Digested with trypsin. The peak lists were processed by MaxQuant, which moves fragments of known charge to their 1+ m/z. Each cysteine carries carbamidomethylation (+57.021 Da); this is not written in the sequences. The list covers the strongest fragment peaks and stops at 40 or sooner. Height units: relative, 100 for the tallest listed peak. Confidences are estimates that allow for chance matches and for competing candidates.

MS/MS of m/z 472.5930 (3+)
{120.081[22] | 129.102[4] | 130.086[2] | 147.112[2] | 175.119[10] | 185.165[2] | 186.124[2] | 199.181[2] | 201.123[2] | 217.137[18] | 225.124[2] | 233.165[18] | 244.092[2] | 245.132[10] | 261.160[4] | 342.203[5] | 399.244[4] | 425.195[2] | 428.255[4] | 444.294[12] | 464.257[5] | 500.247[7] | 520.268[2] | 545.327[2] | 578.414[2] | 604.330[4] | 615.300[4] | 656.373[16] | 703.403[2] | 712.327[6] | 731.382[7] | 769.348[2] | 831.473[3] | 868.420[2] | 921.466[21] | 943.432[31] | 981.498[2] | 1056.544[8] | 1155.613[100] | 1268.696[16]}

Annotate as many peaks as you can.
y1 175.119
y4 444.294
y6 656.373
y8(2+) 464.257
y9 1056.544
y10 1155.613
y11 1268.696
b2 261.160
a2 233.165
IVE internal 342.203
VERD internal 500.247
F immonium 120.081

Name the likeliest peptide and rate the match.
FIVERDPDGVLR
Conf.: very high